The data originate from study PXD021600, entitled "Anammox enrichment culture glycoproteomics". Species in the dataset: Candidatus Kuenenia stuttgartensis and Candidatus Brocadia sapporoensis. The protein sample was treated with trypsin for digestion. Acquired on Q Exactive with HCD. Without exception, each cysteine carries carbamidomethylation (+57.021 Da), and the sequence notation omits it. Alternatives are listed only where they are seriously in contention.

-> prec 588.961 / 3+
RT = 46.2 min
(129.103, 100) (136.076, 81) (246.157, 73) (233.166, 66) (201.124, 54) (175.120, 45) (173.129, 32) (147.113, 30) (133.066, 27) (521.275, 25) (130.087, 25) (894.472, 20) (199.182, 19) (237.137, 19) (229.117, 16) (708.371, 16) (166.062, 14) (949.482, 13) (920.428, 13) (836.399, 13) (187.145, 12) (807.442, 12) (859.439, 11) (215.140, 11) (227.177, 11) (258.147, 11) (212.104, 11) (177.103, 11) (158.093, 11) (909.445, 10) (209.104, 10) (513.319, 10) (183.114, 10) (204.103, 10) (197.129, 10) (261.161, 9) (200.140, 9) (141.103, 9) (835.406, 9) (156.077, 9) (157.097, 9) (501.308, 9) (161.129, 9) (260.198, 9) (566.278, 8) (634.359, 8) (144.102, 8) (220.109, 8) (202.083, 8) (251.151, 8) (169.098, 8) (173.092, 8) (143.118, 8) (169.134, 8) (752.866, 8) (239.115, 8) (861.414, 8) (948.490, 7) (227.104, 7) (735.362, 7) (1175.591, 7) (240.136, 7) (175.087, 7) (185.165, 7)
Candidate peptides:
- FISNQSGHSVTFVDAR, 0.90
Share of listed intensity explained: 24%; Bond coverage: 7 of 15; Measured neutral mass: 1763.861 Da; Peptide ends: one end was not made by the enzyme; Residues whose order the peaks leave open: F1-I2, S3-Q5, S6-H8, T11-D14
Peak labels: [(175.120, "y1"), (246.157, "y2"), (708.371, "y6"), (807.442, "y7"), (894.472, "y8"), (1175.591, "y11"), (752.866, "y14^2+"), (261.161, "b2"), (158.093, "y1-NH3"), (233.166, "a2")]